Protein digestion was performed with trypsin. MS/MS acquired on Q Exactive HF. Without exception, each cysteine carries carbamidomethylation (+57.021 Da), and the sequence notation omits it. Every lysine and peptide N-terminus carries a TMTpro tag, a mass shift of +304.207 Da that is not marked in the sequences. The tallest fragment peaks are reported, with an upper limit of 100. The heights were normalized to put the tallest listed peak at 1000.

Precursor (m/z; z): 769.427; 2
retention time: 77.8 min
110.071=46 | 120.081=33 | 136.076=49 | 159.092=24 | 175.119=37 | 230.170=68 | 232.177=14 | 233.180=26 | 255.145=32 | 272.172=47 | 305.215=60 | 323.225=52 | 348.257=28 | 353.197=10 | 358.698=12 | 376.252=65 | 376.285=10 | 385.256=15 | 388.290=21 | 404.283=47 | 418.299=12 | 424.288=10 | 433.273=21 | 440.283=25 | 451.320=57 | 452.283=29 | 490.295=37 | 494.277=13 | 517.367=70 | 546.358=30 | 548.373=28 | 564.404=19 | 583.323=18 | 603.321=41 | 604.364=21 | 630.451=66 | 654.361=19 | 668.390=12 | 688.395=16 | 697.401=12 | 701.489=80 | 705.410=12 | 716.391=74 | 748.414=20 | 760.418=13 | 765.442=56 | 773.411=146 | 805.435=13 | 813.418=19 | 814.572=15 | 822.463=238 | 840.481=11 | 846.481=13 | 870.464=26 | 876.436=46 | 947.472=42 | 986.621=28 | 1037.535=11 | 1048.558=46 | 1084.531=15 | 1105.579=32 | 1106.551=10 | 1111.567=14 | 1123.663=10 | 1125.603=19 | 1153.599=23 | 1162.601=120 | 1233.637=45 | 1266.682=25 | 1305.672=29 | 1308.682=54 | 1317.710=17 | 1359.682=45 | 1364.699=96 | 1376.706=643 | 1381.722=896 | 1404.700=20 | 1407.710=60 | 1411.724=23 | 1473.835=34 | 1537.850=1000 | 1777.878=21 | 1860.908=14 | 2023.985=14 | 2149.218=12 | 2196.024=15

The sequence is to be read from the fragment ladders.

The 2+ precursor ion, m/z 769.427, has neutral mass 1536.839 Da.

y ions, from the C-terminus, starting at water plus a proton (19.018):
y1 175.119: +156.101 = R
y2 272.172: +97.053 = P
y3 385.256: +113.084 = L/I
y5 668.390: +283.134 = tentatively P + W, order unknown
y6 765.442: +97.052 = P
y7 822.463: +57.021 = G
y9 1048.558: +226.095 = tentatively E + P, order unknown
y10 1105.579: +57.021 = G
y11 1162.601: +57.022 = G
Subtracting the last y ion from MH+: 375.25 = A with the terminal +304.21

Here is the b series, read from the N-terminus and starting from a proton (1.007):
b1 376.252: +375.245 = A with the terminal +304.21
b2 433.273: +57.021 = G
b3 490.295: +57.022 = G
b5 716.391: +226.096 = tentatively E + P, order unknown
b6 773.411: +57.020 = G
b7 870.464: +97.053 = P
b9 1153.599: +283.135 = tentatively P + W, order unknown
b10 1266.682: +113.083 = L/I
Remaining mass between the last b ion and MH+ - H2O: 253.15 = tentatively P + R, order unknown

From these steps alone: AGG[226.096 Da]GP[283.135 Da]LPR. Each L may be isoleucine.

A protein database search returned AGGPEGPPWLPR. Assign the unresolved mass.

PE accounts for the 226.096 gap (calc. 226.095).
PW accounts for the 283.135 gap (calc. 283.132).
Its calculated mass is 1536.837 Da, and the precursor gives 1536.839.

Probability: 0.99
Fragment ions:
175.119,y(1)
272.172,y(2)
385.256,y(3)
668.390,y(5)
765.442,y(6)
822.463,y(7)
1048.558,y(9)
1105.579,y(10)
1162.601,y(11)
376.252,b(1)
433.273,b(2)
490.295,b(3)
716.391,b(5)
773.411,b(6)
870.464,b(7)
1153.599,b(9)
1266.682,b(10)
255.145,y(2)-NH3
748.414,y(6)-NH3
805.435,y(7)-NH3
348.257,a(1)
688.395,a(5)
1125.603,a(9)
760.418,p-H2O++
1537.850,p
494.277,int(PPWL)
159.092,imm W
305.215,tag ion